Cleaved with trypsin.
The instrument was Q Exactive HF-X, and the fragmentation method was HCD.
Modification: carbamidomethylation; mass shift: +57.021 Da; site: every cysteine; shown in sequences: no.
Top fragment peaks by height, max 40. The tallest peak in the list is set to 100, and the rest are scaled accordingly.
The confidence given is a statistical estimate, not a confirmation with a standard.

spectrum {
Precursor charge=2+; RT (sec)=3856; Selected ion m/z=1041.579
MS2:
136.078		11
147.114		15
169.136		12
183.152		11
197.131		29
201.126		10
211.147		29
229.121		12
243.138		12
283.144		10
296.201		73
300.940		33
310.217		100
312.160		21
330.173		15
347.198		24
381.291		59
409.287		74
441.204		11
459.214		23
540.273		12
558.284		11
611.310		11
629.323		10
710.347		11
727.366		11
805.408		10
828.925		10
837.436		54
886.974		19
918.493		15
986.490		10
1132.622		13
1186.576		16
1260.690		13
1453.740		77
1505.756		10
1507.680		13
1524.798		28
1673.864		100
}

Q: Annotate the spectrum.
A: {"147.114": "y1+", "347.198": "y3+", "805.408": "y7+", "918.493": "y8+", "1132.622": "y10+", "1260.690": "y11+", "1673.864": "y15+", "837.436": "y15++", "886.974": "y16++", "211.147": "b2+", "310.217": "b3+", "409.287": "b4+", "330.173": "y3-NH3+", "828.925": "y15-NH3++", "183.152": "a2+", "381.291": "a4+", "169.136": "int. PV-CO", "197.131": "int. PV", "201.126": "int. ID-CO", "229.121": "int. ID", "283.144": "int. PAN", "296.201": "int. PVV"}

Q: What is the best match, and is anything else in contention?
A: LPVVPANMQTIIDETIAEK
Chance of being right: 0.99
Could also be: none close
Likely interfering peptide: ESLEVAPAVAEYLTFDAEK, charge 2, m/z 1041.53; its peaks: b4+ 459.214, b5+ 558.284, b6+ 629.323, y6+ 710.347, y10+ 1186.576, y13+ 1453.740